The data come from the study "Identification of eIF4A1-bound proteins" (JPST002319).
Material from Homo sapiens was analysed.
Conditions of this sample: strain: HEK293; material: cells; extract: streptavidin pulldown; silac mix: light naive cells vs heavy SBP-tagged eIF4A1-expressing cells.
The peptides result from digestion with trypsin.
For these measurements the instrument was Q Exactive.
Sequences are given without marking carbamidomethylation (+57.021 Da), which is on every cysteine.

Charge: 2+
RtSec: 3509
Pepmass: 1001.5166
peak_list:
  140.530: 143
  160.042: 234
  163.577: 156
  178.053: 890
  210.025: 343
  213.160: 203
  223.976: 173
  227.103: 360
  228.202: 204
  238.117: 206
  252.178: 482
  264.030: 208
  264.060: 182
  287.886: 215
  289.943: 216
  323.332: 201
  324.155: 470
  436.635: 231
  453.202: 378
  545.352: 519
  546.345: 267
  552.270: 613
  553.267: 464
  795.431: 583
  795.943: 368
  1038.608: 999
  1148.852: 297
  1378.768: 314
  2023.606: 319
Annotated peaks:
1038.608  y10
552.270  internal PPEEV
795.431  y15++
545.352  y5
252.178  y2
324.155  internal PEP
Rank 1: EGPEPPEEVPPPTTPPVPK[Label:13C(6)15N(2)] (tentative, 60%)